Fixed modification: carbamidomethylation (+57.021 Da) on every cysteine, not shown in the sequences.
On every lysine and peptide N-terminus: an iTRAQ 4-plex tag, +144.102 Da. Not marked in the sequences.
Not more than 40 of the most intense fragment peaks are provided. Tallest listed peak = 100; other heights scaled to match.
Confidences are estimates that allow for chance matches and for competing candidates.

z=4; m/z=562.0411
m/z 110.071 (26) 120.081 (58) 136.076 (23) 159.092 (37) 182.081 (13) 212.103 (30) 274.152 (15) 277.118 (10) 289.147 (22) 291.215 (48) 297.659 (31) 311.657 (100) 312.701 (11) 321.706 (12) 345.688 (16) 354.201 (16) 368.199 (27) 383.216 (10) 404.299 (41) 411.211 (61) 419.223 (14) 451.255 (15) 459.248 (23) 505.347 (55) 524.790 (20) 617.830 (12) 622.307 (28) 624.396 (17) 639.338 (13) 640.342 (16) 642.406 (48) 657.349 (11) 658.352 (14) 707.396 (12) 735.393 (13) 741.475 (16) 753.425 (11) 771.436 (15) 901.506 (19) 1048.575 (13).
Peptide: EHPNLFEWFCVHTLK
Estimated confidence: 99%
Could also be: none in contention
Modified residues: only the fixed ones | Molecular formula: C100[13C]6H153N25[15N]2O25S | Calculated monoisotopic mass: 2244.1394 Da | Explained intensity: 76% | Cleavages seen: 12 of 14 | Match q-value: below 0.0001 | From protein: Protein disulfide isomerase Creld2 (Creld2, Q9CYA0) | Position in protein: 109-123 | Measured neutral mass: 2244.135 Da | Order not shown by the fragments: P3-N4, F6-E7
Fragment matches: Imm-H (110.071), Imm-F (120.081), Imm-W (159.092), internal PN (212.103), b_1 (274.152), internal FE (277.118), y_1 (291.215), b_4++ (311.657), y_4-H2O++ (312.701), y_4++ (321.706), b_5++ (368.199), a_2 (383.216), y_2 (404.299), b_2 (411.211), y_6++ (451.255), y_3 (505.347), y_7++ (524.790), y_8++ (617.830), b_4 (622.307), y_4-H2O (624.396), y_4 (642.406), a_5 (707.396), b_5 (735.393), y_5 (741.475), y_6 (901.506), y_7 (1048.575)

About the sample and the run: The biological material was derived from Mus musculus. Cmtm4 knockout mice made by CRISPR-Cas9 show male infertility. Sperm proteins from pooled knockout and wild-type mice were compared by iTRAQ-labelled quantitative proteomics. Sample conditions: material: sperm; itraq mix: Cmtm4 knockout and wild type. Protease used: trypsin. Acquisition instrument: Q Exactive.